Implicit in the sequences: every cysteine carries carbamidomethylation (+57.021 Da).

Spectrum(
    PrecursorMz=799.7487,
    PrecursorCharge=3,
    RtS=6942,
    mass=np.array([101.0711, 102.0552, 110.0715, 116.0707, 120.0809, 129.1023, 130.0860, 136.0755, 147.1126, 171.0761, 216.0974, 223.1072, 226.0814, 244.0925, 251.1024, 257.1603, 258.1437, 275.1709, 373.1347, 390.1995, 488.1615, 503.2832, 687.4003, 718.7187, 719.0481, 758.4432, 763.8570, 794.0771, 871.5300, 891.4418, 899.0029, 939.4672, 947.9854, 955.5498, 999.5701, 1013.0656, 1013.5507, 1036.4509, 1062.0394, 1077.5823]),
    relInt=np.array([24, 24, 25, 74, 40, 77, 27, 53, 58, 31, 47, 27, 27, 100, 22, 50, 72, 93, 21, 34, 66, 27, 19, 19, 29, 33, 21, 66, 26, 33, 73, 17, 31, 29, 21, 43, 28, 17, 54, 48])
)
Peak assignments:
  147.1126 y1 +K
  275.1709 y2 +Q
  390.1995 y3 +D
  503.2832 y4 +L
  687.4003 y6 +AI
  758.4432 y7 +A
  871.5300 y8 +I
  999.5701 y9 +Q
  899.0029 y16^2
  955.5498 y17^2 +I
  1013.0656 y18^2 +D
  1077.5823 y19^2 +E
  718.7187 y19^3
  244.0925 b2 +NE
  373.1347 b3 +E
  488.1615 b4 +D
  763.8570 b13^2
  891.4418 b16^2 +IAA
  947.9854 b17^2 +I
  1062.0394 b19^2 +LD
  129.1023 y1-H2O
  130.0860 y1-NH3
  257.1603 y2-H2O
  258.1437 y2-NH3
  226.0814 b2-H2O
  939.4672 b17-NH3^2
  216.0974 a2
  794.0771 precursor-NH3^3
  101.0711 imm. Q
  102.0552 imm. E
  719.0481 y19^3 13C
Likeliest peptide: NEEDIGNKERNVQIAAILDQK
Estimated confidence: near certain
Alternative assignments: n/a
Calculated mass: 2396.2296 Da
Mass error: -2.2 ppm
Intensity explained: 81%
Backbone bonds with an ion: 13 of 20
Protein: RUN and FYVE domain-containing protein 2 (RUFY2, Q8WXA3)
Organism: Homo sapiens
Observed mass: 2396.224 Da
Residues the ladder does not order: N1-E2, G6-V12

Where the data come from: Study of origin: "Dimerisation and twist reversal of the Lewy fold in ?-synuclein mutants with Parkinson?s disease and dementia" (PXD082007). The sample was obtained from Homo sapiens. Sample conditions: material: brain; extract: sarkosyl-insoluble fraction; method: label-free LC-MS/MS, Q Exactive Plus. Protease: trypsin. Method used for fragmentation: HCD.